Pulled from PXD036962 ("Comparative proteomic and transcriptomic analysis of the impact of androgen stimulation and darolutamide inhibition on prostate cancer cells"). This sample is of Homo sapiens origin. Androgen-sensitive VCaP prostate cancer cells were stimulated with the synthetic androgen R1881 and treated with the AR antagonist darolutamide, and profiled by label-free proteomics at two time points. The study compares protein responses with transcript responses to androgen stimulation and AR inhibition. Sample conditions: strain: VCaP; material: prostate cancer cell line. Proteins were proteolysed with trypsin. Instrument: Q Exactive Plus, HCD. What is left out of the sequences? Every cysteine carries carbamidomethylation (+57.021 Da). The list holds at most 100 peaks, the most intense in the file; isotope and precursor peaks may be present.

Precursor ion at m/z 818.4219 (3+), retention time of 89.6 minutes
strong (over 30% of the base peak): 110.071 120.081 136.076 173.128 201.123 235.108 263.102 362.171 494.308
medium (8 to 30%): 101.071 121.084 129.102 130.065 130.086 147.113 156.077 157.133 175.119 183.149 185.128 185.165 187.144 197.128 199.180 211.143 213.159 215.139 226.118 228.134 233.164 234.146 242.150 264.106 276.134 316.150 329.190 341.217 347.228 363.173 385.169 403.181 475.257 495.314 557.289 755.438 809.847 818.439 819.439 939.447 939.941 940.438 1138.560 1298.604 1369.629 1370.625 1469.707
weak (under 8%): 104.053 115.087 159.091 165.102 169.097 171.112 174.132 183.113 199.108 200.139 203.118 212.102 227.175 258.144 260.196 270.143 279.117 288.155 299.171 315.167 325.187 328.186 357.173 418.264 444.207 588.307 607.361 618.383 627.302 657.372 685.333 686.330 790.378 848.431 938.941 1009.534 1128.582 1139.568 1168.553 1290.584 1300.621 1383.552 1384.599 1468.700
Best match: SLSDIQIVQVACGYYHSLALSK as its M+1 isotope
ID confidence: leaning
Could also be: SLSDIQIVQ(+0.98)VACGYYHSLALSK - doubtful; SLSDIQ(+0.98)IVQVACGYYHSLALSK - doubtful
Observed mass: 2452.244 Da (M+1 peak)
Ions assigned for the first candidate:
147.113 y1
234.146 y2
347.228 y3
418.264 y4
618.383 y6
755.438 y7
1298.604 y11
685.333 y12++
1468.700 y13
848.431 y15++
201.123 b2
288.155 b3
403.181 b4
129.102 y1-H2O
130.086 y1-NH3
790.378 y14-NH3++
183.113 b2-H2O
270.143 b3-H2O
385.169 b4-H2O
627.302 b6-NH3
173.128 a2
299.171 internal-QVA
316.150 internal-LSD
341.217 internal-QIV
357.173 internal-DIQ
444.207 internal-SDIQ
101.071 imm. Q
110.071 imm. H
136.076 imm. Y
174.132 a2 13C
1469.707 y13 13C